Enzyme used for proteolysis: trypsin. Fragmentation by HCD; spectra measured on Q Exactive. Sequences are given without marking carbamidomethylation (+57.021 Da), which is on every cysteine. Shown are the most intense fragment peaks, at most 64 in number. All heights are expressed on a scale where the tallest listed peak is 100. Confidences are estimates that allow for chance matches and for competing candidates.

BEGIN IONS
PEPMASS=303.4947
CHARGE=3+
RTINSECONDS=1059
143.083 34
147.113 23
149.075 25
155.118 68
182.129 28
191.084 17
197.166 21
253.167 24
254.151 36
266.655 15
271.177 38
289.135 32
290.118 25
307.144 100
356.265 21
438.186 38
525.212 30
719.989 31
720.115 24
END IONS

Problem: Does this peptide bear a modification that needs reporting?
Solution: Negative.

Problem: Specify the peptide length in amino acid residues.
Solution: It has 8 residues.

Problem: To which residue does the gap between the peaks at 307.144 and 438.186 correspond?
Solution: The residue mass of methionine (M) is 131.040, which matches the gap of 131.042.

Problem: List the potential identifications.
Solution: KAALSMCK
Chance of being right: 0.99

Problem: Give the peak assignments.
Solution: int(AA) 143.083 | y1 147.113 | b2-H2O 182.129 | b3-H2O 253.167 | b3-NH3 254.151 | b3 271.177 | y2-H2O 289.135 | y2-NH3 290.118 | y2 307.144 | y3 438.186 | y4 525.212

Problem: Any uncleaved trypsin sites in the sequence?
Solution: 1 found, after K1.